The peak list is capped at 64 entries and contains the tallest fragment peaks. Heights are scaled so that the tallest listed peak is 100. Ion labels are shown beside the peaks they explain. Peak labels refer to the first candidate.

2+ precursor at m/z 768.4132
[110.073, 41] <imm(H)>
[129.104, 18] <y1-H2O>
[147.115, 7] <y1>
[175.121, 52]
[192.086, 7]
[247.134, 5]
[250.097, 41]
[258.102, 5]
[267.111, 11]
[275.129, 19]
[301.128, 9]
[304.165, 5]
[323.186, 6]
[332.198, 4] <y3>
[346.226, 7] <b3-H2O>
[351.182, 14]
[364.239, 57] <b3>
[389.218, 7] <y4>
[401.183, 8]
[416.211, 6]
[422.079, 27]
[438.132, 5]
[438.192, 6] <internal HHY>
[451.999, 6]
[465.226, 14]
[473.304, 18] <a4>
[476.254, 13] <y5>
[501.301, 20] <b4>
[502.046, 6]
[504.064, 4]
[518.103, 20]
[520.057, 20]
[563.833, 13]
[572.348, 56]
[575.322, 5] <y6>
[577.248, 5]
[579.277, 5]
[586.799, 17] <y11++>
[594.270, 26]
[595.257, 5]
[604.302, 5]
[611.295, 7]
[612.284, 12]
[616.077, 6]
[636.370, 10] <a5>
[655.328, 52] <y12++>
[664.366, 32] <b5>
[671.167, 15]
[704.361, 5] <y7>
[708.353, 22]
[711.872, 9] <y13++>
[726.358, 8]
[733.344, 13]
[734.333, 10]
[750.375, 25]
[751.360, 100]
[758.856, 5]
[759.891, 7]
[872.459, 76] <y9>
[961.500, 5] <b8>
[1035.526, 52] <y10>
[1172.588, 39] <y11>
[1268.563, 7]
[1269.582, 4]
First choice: ILHHYPAEVSGGQK - confident
Modified residues: none; Calculated monoisotopic mass: 1534.7892 Da; Precursor mass error: +14.7 ppm; Matched intensity: 44%; Organism: Carnobacterium divergens

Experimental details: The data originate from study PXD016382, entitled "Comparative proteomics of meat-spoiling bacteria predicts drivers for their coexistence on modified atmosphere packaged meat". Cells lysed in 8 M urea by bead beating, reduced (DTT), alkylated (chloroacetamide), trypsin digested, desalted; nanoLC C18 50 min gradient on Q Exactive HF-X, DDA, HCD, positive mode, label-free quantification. The sample: material: bacterial cells; medium: meat simulation medium; time: exponential growth phase. Proteins were digested with trypsin. The instrument was Q Exactive HF-X, and the fragmentation method was HCD.